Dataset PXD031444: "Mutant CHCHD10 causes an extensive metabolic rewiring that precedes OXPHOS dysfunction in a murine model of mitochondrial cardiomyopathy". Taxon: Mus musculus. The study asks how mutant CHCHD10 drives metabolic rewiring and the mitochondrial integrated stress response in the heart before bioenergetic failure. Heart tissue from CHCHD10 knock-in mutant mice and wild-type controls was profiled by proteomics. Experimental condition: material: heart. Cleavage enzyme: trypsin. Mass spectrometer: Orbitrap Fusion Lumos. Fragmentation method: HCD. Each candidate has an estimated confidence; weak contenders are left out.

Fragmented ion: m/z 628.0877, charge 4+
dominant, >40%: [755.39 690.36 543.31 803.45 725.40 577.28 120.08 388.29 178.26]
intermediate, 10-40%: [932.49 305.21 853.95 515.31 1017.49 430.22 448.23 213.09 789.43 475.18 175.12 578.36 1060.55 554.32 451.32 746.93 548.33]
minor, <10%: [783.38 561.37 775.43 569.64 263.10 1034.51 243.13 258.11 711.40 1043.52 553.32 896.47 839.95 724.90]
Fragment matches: 175.12 y1, 448.23 y3, 577.28 y4, 690.36 y5, 803.45 y6, 932.49 y7, 1060.55 y8, 746.93 y9²⁺, 430.22 b3, 543.31 b4, 755.39 b6, 1017.49 b8, 725.40 b9²⁺, 789.43 b10²⁺, 853.95 b11²⁺, 569.64 b11³⁺, 1043.52 y8-NH3, 515.31 a4, 213.09 int PD, 243.13 int EL, 258.11 int QE, 263.10 int DF, 475.18 int PDFD, 548.33 int DK(tmtpro), 561.37 int K(tmtpro)Q, 120.08 F immonium, 305.21 intact tag
Best match: RLC(cam)LPDFDK(tmtpro)QELLEC(cam)IR
Confidence: near certain, 99%
Formula: C103[13C]7H182N28[15N]2O32S2; Bonds covered: 11 of 16; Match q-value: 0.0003; Order taken from the database: R1-C3, P5-D6, F7-D8, C15-I16